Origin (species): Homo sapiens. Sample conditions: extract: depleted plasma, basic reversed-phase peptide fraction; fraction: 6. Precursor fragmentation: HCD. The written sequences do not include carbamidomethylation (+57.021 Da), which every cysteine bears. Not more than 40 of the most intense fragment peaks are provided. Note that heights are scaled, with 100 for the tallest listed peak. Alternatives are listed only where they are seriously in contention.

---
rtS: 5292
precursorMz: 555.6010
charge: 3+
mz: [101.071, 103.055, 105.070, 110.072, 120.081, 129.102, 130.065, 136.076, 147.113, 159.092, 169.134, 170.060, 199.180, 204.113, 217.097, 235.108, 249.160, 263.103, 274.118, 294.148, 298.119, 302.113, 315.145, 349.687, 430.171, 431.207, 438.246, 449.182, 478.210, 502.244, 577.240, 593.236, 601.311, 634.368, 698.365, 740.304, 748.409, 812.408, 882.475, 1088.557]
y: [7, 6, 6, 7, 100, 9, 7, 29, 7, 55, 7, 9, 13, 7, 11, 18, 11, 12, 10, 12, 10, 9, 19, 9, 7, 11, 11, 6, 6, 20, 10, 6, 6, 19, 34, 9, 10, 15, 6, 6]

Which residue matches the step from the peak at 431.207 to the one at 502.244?
A residue mass of 71.037, that of alanine (A), matches the observed gap of 71.037.

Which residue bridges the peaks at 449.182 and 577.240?
Taking the difference yields 128.058, in agreement with glutamine (Q), residue mass 128.059.

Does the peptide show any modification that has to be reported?
Yes, it bears oxidation on M12.

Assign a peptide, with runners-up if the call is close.
FDWQYINPVAHM[Oxidation]K
Certainty: firm
Alternatives: n/a

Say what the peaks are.
101.07 Imm-Q, 110.07 Imm-H, 120.08 Imm-F, 129.10 y1-H2O, 136.08 Imm-Y, 147.11 y1, 159.09 Imm-W, 235.11 a2, 263.10 b2, 274.12 internal-DW-CO, 294.15 y2, 302.11 internal-DW, 315.15 internal-WQ, 349.69 y6(2+), 430.17 internal-DWQ, 431.21 y3, 438.25 y4-CH4SO, 449.18 b3, 478.21 internal-WQY, 502.24 y4, 577.24 b4, 593.24 internal-DWQY, 601.31 y5, 634.37 y6-CH4SO, 698.37 y6, 740.30 b5, 748.41 y7-CH4SO, 812.41 y7, 1088.56 y9

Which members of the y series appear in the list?
y1, y2, y3, y4, y5, y6, y7 and y9.

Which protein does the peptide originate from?
Platelet-activating factor acetylhydrolase (PLA2G7, Q13093), residues 22 to 34.